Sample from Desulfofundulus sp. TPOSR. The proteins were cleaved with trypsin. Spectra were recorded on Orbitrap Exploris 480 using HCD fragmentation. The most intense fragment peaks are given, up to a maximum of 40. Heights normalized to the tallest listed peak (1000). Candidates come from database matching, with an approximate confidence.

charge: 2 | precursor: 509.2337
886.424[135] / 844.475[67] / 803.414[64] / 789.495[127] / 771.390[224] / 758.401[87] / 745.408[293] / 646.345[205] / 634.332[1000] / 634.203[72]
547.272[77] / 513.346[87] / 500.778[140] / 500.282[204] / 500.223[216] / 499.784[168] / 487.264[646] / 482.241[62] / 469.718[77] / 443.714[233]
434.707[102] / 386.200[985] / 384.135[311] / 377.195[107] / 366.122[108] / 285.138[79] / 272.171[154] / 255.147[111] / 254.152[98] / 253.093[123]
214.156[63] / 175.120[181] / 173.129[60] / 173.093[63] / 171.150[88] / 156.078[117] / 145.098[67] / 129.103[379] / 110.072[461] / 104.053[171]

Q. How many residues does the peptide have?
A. It has 8 residues.

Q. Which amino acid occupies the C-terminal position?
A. Arginine (R).

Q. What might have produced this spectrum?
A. MDHFTNPR
How sure: 0.99

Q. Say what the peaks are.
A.
175.120: y1
272.171: y2
487.264: y4
634.332: y5
771.390: y6
386.200: y6++
886.424: y7
443.714: y7++
384.135: b3
255.147: y2-NH3
377.195: y6-H2O++
434.707: y7-H2O++
366.122: b3-H2O
500.223: parent-H2O++
253.093: internal-DH
285.138: internal-HF
104.053: Imm-M
110.072: Imm-H

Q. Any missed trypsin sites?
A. It has none.